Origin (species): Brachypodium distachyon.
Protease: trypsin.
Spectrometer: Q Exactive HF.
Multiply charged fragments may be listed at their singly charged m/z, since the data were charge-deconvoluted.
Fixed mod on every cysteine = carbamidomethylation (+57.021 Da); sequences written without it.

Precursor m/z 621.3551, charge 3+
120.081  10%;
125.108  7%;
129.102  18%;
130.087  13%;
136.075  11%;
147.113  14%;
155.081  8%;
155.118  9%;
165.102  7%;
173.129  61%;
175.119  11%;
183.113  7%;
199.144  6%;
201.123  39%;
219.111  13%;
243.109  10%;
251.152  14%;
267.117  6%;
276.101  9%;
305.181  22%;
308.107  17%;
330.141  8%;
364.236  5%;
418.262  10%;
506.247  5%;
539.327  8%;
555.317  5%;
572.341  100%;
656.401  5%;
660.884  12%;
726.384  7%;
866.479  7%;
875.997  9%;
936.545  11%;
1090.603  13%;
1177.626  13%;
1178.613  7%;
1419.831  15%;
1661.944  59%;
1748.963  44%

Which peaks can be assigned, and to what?
147.113: y_1
305.181: y_3
418.262: y_4
572.341: y_6
936.545: y_10
660.884: y_13^2+
1419.831: y_14
1661.944: y_17
1748.963: y_18
201.123: b_2
1177.626: b_12
129.102: y_1-H2O
130.087: y_1-NH3
555.317: y_6-NH3
866.479: y_18-NH3^2+
183.113: b_2-H2O
173.129: a_2
155.081: int(PG)
199.144: int(VV)
243.109: int(GGQ)
330.141: int(SGGQ)

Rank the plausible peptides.
LSGGQVVREPGPLPGIGTK (confidence 99%)